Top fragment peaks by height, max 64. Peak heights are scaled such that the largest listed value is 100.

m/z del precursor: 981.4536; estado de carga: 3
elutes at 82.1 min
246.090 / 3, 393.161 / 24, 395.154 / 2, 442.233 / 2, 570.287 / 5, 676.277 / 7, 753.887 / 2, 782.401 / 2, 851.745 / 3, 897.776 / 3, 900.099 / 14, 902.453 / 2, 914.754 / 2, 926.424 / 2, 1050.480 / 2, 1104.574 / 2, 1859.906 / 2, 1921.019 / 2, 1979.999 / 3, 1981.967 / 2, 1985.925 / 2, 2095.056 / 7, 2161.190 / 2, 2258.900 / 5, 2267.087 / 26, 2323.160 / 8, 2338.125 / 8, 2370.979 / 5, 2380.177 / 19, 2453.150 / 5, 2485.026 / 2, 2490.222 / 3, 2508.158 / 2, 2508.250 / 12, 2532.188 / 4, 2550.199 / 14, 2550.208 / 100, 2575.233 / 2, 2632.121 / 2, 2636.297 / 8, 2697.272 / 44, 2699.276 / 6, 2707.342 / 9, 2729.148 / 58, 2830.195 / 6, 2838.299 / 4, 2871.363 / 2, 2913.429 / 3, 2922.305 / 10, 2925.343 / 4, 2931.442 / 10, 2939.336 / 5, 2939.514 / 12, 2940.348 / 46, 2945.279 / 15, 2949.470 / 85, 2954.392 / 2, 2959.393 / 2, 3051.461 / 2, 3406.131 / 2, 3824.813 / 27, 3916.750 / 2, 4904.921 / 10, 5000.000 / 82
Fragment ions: y16 at 1859.906 | y19 at 2267.087 | y20 at 2338.125 | y21 at 2453.150 | y22 at 2550.208 | y23 at 2697.272 | b2 at 246.090 | b3 at 393.161 | b6 at 676.277 | y22-H2O at 2532.188
Rank 1: NMFPDAPYFARPGQINAWDNEDFVK (confidence 90%)
Elemental formula: C135H188N34O39S
Calculated mass: 2941.3494 Da
Mass error: -3.5 ppm
Bonds covered: 6 of 24
Measured neutral mass: 2941.339 Da
Order taken from the database: N1-M2, P7-F9, A10-K25

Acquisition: Taxon: Adineta vaga. Sample conditions: material: whole animal soluble protein extract. The digesting enzyme was trypsin. Data were collected on timsTOF Pro.